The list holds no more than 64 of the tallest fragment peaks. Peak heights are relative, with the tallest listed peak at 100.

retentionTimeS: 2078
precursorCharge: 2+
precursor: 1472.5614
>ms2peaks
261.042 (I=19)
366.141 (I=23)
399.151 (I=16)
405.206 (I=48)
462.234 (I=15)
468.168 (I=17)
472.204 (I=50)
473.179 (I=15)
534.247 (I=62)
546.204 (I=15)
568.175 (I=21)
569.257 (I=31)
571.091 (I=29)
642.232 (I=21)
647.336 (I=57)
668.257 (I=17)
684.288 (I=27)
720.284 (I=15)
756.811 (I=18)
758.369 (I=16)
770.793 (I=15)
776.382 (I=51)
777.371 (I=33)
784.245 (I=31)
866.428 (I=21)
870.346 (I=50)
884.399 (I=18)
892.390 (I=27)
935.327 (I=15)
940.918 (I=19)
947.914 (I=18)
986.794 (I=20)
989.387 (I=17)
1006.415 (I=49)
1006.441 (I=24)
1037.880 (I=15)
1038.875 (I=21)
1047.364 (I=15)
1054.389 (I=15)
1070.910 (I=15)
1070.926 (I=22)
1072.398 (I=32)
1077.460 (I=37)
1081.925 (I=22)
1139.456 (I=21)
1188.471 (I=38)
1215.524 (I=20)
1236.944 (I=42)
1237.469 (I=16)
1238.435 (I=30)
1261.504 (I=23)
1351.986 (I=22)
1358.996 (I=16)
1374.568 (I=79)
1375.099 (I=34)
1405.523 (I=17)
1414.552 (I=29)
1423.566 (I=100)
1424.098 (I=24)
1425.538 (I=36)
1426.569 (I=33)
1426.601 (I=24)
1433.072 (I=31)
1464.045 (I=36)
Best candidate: VEENPDADSDFDAKS(+79.97)S(+79.97)ADDEIEETR
Match probability: 98%
Modifications: phosphorylation on S15 and phosphorylation on S16; Formula: C112H172N30O59P2; Mass error: +7.7 ppm; Share of listed intensity explained: 45%; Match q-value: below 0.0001; Species: Homo sapiens; Order not shown by the fragments: V1-N4, A7-D8, S9-D10, F11-A13, K14-S16, E23-R25
Fragment annotation: 1423.566 precursor-H3PO4++, 534.247 y4, 647.336 y5, 776.382 y6, 870.346 b8, 472.204 b4, 405.206 y3, 1236.944 y21++, 1077.460 y9, 1464.045 precursor-NH3++, 1072.398 b10, 569.257 b5, 684.288 b6, 1006.441 y8, 1081.925 y19-H3PO4++, 1139.456 y20-H3PO4++, 756.811 y13-H3PO4++, 989.387 y8-NH3, 1405.523 b13, 399.151 int PDAD, 758.369 y6-H2O, 462.234 int FDAK, 1054.389 b10-H2O, 1037.880 y17++

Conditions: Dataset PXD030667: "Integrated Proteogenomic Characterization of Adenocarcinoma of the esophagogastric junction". Species sampled: Homo sapiens. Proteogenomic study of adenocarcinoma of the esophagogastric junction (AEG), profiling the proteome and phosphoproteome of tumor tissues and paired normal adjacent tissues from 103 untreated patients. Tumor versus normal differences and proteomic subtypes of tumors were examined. The peptides come from proteins digested with trypsin. The instrument was autoflex.